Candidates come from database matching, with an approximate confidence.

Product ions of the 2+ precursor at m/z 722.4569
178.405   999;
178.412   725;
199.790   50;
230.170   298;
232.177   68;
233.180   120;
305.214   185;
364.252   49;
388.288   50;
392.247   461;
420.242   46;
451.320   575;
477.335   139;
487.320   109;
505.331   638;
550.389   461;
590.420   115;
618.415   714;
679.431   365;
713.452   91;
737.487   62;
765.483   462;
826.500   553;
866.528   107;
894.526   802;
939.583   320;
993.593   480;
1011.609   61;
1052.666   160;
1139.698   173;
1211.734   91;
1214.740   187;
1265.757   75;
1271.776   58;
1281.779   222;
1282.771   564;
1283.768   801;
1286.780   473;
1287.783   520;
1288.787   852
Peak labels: 451.32 y1 +K[+304.2071] | 550.39 y2 +V | 679.43 y3 +E | 826.50 y4 +F | 939.58 y5 +I | 1052.67 y6 +I | 392.25 b1 +[+304.2071]-S | 505.33 b2 +I | 618.42 b3 +I | 765.48 b4 +F | 894.53 b5 +E | 993.59 b6 +V | 487.32 b2-H2O | 364.25 a1 | 477.34 a2 | 590.42 a3 | 737.49 a4 | 866.53 a5 | 713.45 precursor-H2O^2 | 305.21 intact tag
Possible peptides:
  [+304.2071]-SIIFEVK[+304.2071] - 99%
Monoisotopic mass: 1442.8994 Da | Precursor mass error: -0.1 ppm | Explained intensity: 52% | Backbone bonds with an ion: 6 of 6 | Protein's organism: Homo sapiens | Neutral mass: 1442.899 Da | Order not fixed by the main ion series: none

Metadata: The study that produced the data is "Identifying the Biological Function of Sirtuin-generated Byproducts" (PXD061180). The material is from Homo sapiens. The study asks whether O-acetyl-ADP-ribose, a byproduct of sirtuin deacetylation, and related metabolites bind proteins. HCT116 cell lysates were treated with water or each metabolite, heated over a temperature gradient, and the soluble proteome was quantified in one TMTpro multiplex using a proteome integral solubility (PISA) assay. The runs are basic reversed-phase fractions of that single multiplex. Sample details: strain: HCT116; material: cell lysate; extract: soluble fraction after 48-58 °C heat gradient; multiplexed treatments: water control, O-acetyl-ADP-ribose, ADP-ribose, nicotinamide, NAD, AMP (1 mM each). The enzyme used for digestion was trypsin. Recorded with HCD fragmentation (instrument: Orbitrap Fusion Lumos).